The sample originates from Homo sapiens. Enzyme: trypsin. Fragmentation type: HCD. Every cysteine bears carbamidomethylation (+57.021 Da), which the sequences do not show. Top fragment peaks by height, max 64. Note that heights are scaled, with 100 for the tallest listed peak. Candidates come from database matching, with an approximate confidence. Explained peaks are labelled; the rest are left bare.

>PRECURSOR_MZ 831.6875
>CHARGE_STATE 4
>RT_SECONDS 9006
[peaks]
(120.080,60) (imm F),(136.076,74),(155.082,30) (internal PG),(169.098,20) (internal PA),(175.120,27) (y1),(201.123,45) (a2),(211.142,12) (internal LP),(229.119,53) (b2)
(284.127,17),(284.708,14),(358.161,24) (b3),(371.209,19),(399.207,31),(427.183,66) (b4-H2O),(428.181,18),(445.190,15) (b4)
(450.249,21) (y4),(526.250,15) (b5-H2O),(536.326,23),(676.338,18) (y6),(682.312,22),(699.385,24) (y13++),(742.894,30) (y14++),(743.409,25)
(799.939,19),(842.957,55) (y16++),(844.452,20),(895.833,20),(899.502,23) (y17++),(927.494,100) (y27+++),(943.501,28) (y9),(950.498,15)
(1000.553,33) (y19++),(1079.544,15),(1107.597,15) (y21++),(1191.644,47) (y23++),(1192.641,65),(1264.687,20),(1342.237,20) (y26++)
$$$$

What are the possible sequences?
{"DLESVPPGFPAN(+0.98)VTTLSLSANRLPGLPEGAFR": "95%"}